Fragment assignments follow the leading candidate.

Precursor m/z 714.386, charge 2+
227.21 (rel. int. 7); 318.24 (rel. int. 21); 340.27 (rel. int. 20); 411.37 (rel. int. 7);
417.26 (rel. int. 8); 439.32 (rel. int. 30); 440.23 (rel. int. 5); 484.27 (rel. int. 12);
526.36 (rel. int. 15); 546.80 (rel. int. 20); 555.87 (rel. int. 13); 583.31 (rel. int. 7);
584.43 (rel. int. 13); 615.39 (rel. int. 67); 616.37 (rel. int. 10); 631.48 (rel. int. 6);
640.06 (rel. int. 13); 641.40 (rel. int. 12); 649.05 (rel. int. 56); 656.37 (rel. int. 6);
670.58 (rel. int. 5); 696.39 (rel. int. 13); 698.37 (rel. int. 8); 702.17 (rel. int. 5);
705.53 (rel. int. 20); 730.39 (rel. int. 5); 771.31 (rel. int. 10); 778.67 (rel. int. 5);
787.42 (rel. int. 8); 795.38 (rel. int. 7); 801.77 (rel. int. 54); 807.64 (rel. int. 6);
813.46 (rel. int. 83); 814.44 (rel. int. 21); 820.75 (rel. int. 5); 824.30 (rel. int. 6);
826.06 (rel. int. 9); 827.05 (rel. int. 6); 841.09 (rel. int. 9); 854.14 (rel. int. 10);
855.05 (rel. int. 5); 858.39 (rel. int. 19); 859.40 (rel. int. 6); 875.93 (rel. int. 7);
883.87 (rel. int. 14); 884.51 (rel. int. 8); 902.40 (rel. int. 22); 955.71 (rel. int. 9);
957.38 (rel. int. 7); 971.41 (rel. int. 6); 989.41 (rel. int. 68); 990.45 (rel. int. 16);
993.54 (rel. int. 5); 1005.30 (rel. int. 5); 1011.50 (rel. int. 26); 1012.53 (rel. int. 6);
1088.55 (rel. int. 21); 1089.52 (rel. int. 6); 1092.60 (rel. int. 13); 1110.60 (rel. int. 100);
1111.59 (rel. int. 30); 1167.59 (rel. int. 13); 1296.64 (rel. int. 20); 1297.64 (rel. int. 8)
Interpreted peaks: {"y3": 318.24, "y4": 417.26, "y6": 615.39, "y7": 730.39, "y8": 787.42, "y9": 902.40, "y10": 989.41, "y11": 1088.55, "b2": 227.21, "b3": 340.27, "b4": 439.32, "b5": 526.36, "b6": 641.40, "b7": 698.37, "b8": 813.46, "b10": 1011.50, "b11": 1110.60, "b12": 1167.59, "b13": 1296.64, "y10-H2O": 971.41, "b8-H2O": 795.38, "b10-H2O": 993.54, "b11-H2O": 1092.60, "a4": 411.37, "parent-H2O^2": 705.53, "b4+i": 440.23, "y6+i": 616.37, "b8+i": 814.44, "y10+i": 990.45, "b10+i": 1012.53, "y11+i": 1089.52, "b11+i": 1111.59, "b13+i": 1297.64}
Sequences that fit: {"IILVSDGDPTVGEL": "secure"}
Molecular formula: C63H106N14O23
Share of listed intensity explained: 66%
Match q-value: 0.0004
From protein: Inter-alpha-trypsin inhibitor heavy chain H2 (ITIH2, P19823)
Location: 416-429
Species: Homo sapiens

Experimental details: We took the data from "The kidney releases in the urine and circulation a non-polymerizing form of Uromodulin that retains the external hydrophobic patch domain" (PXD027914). The sample material stems from Homo sapiens. Sample details: method: Orbitrap Fusion Lumos, chymotrypsin digest, CID. Peptides were generated by digestion with chymotrypsin. Fragmentation method: CID. Expect fragment mass errors of up to 0.5 m/z.